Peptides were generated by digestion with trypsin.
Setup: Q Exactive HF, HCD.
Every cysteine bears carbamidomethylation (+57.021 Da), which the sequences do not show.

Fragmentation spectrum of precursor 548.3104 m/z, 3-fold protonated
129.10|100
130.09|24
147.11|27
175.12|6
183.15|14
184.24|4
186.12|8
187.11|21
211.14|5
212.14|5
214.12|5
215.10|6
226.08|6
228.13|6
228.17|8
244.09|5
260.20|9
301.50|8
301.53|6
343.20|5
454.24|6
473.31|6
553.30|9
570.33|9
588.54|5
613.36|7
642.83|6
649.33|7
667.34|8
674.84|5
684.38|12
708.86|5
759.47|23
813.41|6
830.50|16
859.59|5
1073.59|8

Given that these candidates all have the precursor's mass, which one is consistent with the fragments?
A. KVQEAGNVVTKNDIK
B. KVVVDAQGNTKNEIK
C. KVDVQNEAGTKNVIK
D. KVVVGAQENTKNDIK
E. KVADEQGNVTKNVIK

The answer is C. Matching b and y ions: 3 for A, 3 for B, 11 for C, 3 for D and 5 for E.

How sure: near certain
Assignments: 147.11 y1, 260.20 y2, 473.31 y4, 759.47 y7, 830.50 y8, 1073.59 y10, 228.17 b2, 343.20 b3, 570.33 b5, 813.41 b7, 642.83 b12^2, 129.10 y1-18, 130.09 y1-17, 211.14 b2-17, 553.30 b5-17, 667.34 b6-17, 186.12 NV-28 internal, 187.11 VD-28 internal, 214.12 NV internal, 215.10 VD internal, 226.08 NE-18 internal, 228.13 VQ internal, 244.09 NE internal